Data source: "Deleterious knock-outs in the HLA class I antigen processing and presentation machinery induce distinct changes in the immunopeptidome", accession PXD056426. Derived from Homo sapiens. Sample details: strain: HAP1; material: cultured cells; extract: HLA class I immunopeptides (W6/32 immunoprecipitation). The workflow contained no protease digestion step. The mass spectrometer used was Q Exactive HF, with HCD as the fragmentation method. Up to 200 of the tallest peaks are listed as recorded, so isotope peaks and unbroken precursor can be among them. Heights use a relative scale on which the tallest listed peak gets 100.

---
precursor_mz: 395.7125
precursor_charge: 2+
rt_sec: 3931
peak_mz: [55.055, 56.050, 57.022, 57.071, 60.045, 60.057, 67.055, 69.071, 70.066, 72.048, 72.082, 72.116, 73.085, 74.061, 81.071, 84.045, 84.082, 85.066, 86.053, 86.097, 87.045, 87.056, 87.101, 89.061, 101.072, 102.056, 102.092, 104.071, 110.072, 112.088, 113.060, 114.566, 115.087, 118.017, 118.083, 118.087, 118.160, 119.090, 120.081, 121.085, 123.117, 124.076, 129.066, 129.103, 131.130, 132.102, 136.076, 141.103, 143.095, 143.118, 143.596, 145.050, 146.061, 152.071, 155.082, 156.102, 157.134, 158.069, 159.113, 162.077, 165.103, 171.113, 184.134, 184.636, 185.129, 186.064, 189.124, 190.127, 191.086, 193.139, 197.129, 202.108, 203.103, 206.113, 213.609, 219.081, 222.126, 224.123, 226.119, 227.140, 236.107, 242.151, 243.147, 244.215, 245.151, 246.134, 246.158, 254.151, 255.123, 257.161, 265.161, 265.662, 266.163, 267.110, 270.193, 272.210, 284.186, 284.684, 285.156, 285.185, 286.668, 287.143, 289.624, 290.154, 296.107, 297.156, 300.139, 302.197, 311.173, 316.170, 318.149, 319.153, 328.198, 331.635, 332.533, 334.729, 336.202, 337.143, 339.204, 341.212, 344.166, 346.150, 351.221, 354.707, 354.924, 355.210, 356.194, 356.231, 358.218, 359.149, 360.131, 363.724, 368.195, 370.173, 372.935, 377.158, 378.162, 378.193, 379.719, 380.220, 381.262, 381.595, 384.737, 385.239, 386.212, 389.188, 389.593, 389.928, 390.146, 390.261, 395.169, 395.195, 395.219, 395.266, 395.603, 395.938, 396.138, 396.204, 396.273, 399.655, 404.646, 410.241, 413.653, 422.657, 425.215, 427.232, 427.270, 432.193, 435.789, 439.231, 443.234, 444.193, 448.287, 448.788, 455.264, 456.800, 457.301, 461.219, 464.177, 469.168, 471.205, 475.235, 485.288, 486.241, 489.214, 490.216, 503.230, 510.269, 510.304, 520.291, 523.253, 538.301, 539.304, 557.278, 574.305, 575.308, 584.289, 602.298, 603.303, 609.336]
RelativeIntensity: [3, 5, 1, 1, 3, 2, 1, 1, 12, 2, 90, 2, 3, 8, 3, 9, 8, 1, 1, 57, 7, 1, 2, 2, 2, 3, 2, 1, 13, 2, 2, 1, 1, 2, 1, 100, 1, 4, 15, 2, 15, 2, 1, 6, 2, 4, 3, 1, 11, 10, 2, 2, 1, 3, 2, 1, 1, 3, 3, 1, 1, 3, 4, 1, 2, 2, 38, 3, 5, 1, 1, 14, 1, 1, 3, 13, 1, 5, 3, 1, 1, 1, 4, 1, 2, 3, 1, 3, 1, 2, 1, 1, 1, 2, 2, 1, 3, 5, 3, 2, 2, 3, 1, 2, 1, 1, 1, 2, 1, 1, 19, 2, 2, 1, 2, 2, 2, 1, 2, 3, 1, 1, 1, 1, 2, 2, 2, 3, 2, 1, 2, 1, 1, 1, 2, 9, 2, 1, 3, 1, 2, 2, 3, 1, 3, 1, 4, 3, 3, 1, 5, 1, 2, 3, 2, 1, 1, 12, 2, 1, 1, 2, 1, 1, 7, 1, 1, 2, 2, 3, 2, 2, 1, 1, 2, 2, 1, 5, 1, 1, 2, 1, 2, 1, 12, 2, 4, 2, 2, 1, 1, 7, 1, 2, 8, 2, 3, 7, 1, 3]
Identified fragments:
| m/z | ion |
|---|---|
| 118.087 | y1 +V |
| 189.124 | y2 +A |
| 219.081 | b2 +M[Oxidation]A |
| 318.149 | b3 +V |
| 432.193 | b5 +GG |
| 489.214 | b6 +G |
| 602.298 | b7 +L |
| 171.113 | y2-H2O |
| 155.082 | b2-CH4SO |
| 254.151 | b3-CH4SO |
| 300.139 | b3-H2O |
| 311.173 | b4-CH4SO |
| 368.195 | b5-CH4SO |
| 425.215 | b6-CH4SO |
| 471.205 | b6-H2O |
| 538.301 | b7-CH4SO |
| 584.289 | b7-H2O |
| 609.336 | b8-CH4SO |
| 191.086 | a2 |
| 290.154 | a3 |
| 461.219 | a6 |
| 574.305 | a7 |
| 157.134 | LA-CO internal |
| 185.129 | LA internal |
| 242.151 | GLA internal |
| 285.156 | AVGG internal |
| 72.082 | imm(V) |
| 86.097 | imm(L/I) |
| 73.085 | imm(V) 13C |
| 87.101 | imm(L/I) 13C |
| 119.090 | y1 13C |
| 190.127 | y2 13C |
| 319.153 | b3 13C |
| 490.216 | b6 13C |
| 539.304 | b7-CH4SO 13C |
| 575.308 | a7 13C |
| 603.303 | b7 13C |
Call: M[Oxidation]AVGGGLAV
Confidence: confident
Alternative assignments: nothing close
PTMs: oxidation on M1; Calculated mass: 789.4055 Da; Precursor mass error: +6.3 ppm; Explained intensity: 49%; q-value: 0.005; From protein: Interferon alpha-inducible protein 6 (IFI6, P09912); Measured neutral mass: 789.410 Da; Stretches of unproven order: M1-A2